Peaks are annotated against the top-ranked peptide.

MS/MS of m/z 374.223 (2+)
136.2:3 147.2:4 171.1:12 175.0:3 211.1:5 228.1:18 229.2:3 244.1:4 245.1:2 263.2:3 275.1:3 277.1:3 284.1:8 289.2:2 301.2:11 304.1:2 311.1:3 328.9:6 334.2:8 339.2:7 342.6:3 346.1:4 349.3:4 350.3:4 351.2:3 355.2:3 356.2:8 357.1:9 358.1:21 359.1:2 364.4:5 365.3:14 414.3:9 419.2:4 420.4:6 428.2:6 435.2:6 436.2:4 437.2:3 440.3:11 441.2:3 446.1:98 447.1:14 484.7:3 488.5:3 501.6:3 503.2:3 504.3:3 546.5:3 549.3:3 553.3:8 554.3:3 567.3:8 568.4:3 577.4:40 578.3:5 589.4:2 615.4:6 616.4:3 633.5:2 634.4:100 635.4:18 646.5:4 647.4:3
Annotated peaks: 136.2 (imm. Y); 147.2 (y1); 171.1 (b2); 244.1 (y2); 284.1 (y3-NH3); 301.2 (y3); 334.2 (b3); 365.3 (p-H2O++); 414.3 (y4); 504.3 (b5); 577.4 (y5); 578.3 (y5 isotope); 634.4 (y6); 635.4 (y6 isotope)
Call: IGYLGPK
Estimated confidence: 99%
PTMs: none
Formula: C36H58N8O9
Calculated mass: 746.4327 Da
Share of listed intensity explained: 41%
Cleavages seen: 6 of 6
Protein's organism: Thermaerobacillus caldiproteolyticus
Order not shown by the fragments: none

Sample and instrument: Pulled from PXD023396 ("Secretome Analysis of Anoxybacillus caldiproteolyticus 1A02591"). The origin of the sample is Thermaerobacillus caldiproteolyticus. Secreted proteases of a thermophilic deep-sea hydrothermal vent bacterium were surveyed to understand its role in organic nitrogen degradation. The strain was grown in casein medium and the culture supernatant proteome was analysed in a single run. Sample details: strain: 1A02591; material: culture supernatant (secretome); medium: casein medium (0.3% casein, 0.2% yeast extract, artificial seawater, pH 7.5); time: 12 h growth at 55°C; extract: TCA/acetone precipitated proteins, trypsin digest; genome: JAEILW000000000. The peptides come from proteins digested with trypsin. Instrument: LTQ Orbitrap Elite, CID. Expect fragment mass errors of up to 0.5 m/z.